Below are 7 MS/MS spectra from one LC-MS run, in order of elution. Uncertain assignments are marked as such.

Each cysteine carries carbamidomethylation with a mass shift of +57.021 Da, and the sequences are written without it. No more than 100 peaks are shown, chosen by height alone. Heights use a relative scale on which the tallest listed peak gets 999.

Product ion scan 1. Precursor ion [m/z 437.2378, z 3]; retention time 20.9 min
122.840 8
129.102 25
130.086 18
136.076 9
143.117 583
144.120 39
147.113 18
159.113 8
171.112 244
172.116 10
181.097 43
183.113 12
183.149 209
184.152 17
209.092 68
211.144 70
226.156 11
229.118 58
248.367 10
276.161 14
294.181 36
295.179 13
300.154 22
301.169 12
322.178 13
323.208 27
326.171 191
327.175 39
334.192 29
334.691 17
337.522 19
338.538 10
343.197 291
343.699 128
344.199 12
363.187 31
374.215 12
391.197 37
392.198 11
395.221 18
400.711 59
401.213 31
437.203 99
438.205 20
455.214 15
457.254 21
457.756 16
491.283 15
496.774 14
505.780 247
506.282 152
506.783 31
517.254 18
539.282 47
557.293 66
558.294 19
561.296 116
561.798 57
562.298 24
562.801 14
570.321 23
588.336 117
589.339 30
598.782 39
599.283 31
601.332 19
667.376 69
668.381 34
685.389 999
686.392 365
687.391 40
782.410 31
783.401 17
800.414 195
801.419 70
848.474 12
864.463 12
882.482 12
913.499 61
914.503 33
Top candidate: GLEPIDPPKSEK
Confidence in the match: confident, 99%
Theoretical neutral mass: 1308.6925 Da; Precursor mass error: -0.7 ppm; Bond coverage: 9 of 11; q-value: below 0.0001
Ions assigned: 685.389 y6; 143.117 a2; 686.392 y6 iso1; 343.197 y6++; 505.780 y9++; 171.112 b2; 183.149 int PI-CO; 800.414 y7; 326.171 int PID; 506.282 y9++ iso1; 343.699 y6++ iso1; 588.336 y5; 561.296 y10-H2O++; 801.419 y7 iso1; 211.144 int PI; 667.376 y6-H2O; 913.499 y8; 400.711 y7++; 229.118 int ID; 561.798 y10-H2O++ iso1; 539.282 int PPKSE; 687.391 y6 iso2; 327.175 int PID iso1; 144.120 a2 iso1; 668.381 y6-H2O iso1; 914.503 y8 iso1; 363.187 y3; 782.410 y7-H2O; 401.213 y7++ iso1; 506.783 y9++ iso2; 589.339 y5 iso1; 334.192 y6-H2O++; 323.208 int PPK; 129.102 y1-H2O; 562.298 y10-H2O++ iso2; 570.321 y5-H2O; 300.154 b3; 457.254 y8++; 337.522 y9+++; 130.086 y1-NH3; 147.113 y1; 184.152 int PI-CO iso1; 334.691 y6-H2O++ iso1; 457.756 y8++ iso1; 491.283 y4; 455.214 int EPID; 562.801 y10-H2O++ iso3; 496.774 y9-H2O++; 344.199 y6++ iso2; 226.156 int PK; 172.116 b2 iso1

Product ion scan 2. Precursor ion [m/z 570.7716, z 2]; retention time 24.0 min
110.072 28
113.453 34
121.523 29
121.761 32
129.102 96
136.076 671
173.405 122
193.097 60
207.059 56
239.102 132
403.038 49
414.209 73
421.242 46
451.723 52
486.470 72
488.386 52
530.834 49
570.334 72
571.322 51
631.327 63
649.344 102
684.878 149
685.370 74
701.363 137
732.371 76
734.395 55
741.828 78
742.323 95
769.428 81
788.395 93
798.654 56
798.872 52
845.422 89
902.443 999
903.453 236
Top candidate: KAIMDAASGGYG
Confidence in the match: leaning, 75%
Close rivals: something unlisted - doubtful, 25%
Ions assigned: 902.443 b10; 136.076 Y immonium; 903.453 b10 iso1; 701.363 b7; 239.102 y2; 788.395 b8; 845.422 b9; 414.209 b9-H2O++; 451.723 b10++

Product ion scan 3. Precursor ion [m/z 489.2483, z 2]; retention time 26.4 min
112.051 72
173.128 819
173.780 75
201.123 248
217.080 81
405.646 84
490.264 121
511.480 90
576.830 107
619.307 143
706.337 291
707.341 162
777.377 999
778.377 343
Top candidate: SIASEVTN(deam)R
Confidence in the match: leaning, 75%
Close rivals: something unlisted - doubtful, 25%
Ions assigned: 777.377 y7; 173.128 a2; 778.377 y7 iso1; 706.337 y6; 201.123 b2; 707.341 y6 iso1; 619.307 y5

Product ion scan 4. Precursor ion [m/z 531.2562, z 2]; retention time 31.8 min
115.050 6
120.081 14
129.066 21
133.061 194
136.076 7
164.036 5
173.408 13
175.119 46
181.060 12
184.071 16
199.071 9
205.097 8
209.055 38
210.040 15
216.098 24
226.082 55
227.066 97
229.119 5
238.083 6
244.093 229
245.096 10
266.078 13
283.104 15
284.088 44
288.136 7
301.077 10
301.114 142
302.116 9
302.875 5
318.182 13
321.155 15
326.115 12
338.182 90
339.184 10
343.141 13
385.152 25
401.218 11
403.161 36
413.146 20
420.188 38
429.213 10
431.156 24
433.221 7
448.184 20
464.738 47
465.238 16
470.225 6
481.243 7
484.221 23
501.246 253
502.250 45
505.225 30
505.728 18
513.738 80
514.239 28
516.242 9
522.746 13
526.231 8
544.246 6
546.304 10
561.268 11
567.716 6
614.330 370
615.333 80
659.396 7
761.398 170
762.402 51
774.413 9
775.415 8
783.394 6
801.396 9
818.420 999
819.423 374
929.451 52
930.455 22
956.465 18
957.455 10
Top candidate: DQGFLYYR
Confidence in the match: confident, 99%
Theoretical neutral mass: 1060.4978 Da; Precursor mass error: +0.0 ppm; Bond coverage: 6 of 7; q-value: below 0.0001
Ions assigned: 818.420 y6; 819.423 y6 iso1; 614.330 y4; 501.246 y3; 244.093 b2; 761.398 y5; 301.114 b3; 227.066 b2-NH3; 338.182 y2; 615.333 y4 iso1; 226.082 b2-H2O; 929.451 y7-NH3; 762.402 y5 iso1; 175.119 y1; 502.250 y3 iso1; 284.088 b3-NH3; 420.188 a4; 216.098 a2; 431.156 b4-NH3; 484.221 y3-NH3; 930.455 y7-NH3 iso1; 448.184 b4; 283.104 b3-H2O; 321.155 y2-NH3; 120.081 F immonium; 522.746 p-NH3++; 318.182 int GFL; 561.268 b5; 339.184 y2 iso1; 245.096 b2 iso1; 801.396 y6-NH3; 302.116 b3 iso1; 205.097 int GF; 136.076 Y immonium; 481.243 int GFLY; 544.246 b5-NH3

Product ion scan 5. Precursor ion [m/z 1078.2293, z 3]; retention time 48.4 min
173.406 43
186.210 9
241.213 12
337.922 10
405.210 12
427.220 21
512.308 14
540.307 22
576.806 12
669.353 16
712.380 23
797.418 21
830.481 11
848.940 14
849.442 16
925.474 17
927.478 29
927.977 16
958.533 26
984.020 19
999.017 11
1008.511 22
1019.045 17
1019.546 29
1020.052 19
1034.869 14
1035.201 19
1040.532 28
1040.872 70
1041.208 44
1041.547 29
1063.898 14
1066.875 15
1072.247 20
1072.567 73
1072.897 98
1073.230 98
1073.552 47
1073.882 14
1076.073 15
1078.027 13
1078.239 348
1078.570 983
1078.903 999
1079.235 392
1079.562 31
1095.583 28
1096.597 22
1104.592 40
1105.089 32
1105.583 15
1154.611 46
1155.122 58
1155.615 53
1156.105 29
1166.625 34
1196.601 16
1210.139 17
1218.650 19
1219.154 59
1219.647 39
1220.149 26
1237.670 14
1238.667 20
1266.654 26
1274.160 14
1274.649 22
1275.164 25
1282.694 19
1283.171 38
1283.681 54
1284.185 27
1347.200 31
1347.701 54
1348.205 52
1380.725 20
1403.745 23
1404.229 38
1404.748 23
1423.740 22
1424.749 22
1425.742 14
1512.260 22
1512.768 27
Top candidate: LPSELQQQTGLAIMQ(deam)GIWAAHQQILATER
Confidence in the match: fairly confident, 90%
Theoretical neutral mass: 3231.6710 Da; Precursor mass error: -1.5 ppm; Bond coverage: 17 of 28; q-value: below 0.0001
Ions assigned: 1078.903 p+++ iso2; 1078.570 p+++ iso1; 1079.235 p+++ iso3; 1078.239 p+++; 1072.897 p-NH3+++ iso1; 1073.230 p-NH3+++ iso2; 1072.567 p-NH3+++; 1219.154 y22++; 1283.681 y23++ iso1; 1347.701 y24++ iso1; 1348.205 y24++ iso2; 1104.592 y20++; 1219.647 y22++ iso1; 1283.171 y23++; 1166.625 y10; 1105.089 y20++ iso1; 1347.200 y24++; 927.478 y16++; 1019.546 y18++; 1095.583 y9; 1284.185 y23++ iso2; 958.533 y8; 1220.149 y22++ iso2; 1266.654 b12; 712.380 y12++; 1403.745 y25++; 1424.749 y12 iso1; 540.307 b5; 1423.740 y12; 1008.511 b9-NH3; 427.220 b4; 797.418 y14++; 1238.667 y11 iso1; 1072.247 p-H2O+++; 1020.052 y18++ iso1; 984.020 y17++; 1210.139 y22-H2O++; 927.977 y16++ iso1; 1105.583 y20++ iso2; 1076.073 y19++; 512.308 a5; 1237.670 y11; 1425.742 y12 iso2; 1274.160 y23-H2O++; 405.210 y3; 830.481 y7

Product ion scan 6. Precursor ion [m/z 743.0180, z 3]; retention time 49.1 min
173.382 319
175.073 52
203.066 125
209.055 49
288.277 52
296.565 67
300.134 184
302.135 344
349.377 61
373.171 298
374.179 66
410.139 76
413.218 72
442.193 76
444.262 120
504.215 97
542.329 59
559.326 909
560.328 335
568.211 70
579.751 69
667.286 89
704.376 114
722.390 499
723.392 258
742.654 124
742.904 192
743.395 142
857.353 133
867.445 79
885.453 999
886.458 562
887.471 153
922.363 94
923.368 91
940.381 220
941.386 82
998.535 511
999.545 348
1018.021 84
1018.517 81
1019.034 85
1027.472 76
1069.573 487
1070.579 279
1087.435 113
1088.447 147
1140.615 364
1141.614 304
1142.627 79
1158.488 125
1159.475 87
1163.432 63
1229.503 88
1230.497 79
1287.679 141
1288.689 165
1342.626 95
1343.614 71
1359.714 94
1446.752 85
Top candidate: SDVAMYDSAFAALYYPW(ox)IK
Confidence in the match: leaning, 65%
Close rivals: SDVAMYDSAFAALYYP(ox)WIK - doubtful, 10%; something unlisted - doubtful, 25%
Ions assigned for the first candidate: 885.453 y6; 559.326 y4; 886.458 y6 iso1; 998.535 y7; 722.390 y5; 1069.573 y8; 1140.615 y9; 999.545 y7 iso1; 302.135 b3; 560.328 y4 iso1; 1141.614 y9 iso1; 373.171 b4; 1070.579 y8 iso1; 723.392 y5 iso1; 940.381 b9; 300.134 int PW(ox); 1288.689 y10 iso1; 1088.447 b10 iso1; 1287.679 y10; 203.066 b2; 1158.488 b11; 444.262 y3-H2O; 1087.435 b10; 504.215 b5; 922.363 b9-H2O; 923.368 b9-H2O iso1; 667.286 b6; 1229.503 b12; 941.386 b9 iso1; 1230.497 b12 iso1; 1142.627 y9 iso2; 410.139 int MYD; 413.218 int PW(ox)I; 175.073 a2

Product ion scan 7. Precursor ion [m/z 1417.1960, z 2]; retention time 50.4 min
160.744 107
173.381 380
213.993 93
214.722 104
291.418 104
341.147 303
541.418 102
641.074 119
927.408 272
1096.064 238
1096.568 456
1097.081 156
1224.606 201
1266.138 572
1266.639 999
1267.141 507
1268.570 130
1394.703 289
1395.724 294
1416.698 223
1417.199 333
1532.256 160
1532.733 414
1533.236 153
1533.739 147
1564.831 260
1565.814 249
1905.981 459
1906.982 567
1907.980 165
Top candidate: ATEPGADPSTPLMGIGLSFFTEGVGAGPR with an M+1 precursor
Confidence in the match: tentative, 60%
Close rivals: something unlisted - tentative, 40%
Ions assigned: 1266.639 y26++ iso1; 1266.138 y26++; 1906.982 y19 iso1; 1267.141 y26++ iso2; 1905.981 y19; 1096.568 y22++ iso1; 1417.199 p++ iso1; 341.147 int PGAD; 1394.703 y14; 927.408 b10; 1564.831 y16; 1096.064 y22++; 1416.698 p++; 1224.606 y12; 1907.980 y19 iso2; 1268.570 b13

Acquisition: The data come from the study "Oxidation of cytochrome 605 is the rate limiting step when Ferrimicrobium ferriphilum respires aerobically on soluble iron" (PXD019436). This one is from Ferrimicrobium acidiphilum DSM 19497. Conditions of this sample: strain: DSM 19497; material: cells. The digest was prepared with trypsin. For these measurements the instrument was Orbitrap Fusion and fragmentation was done by HCD.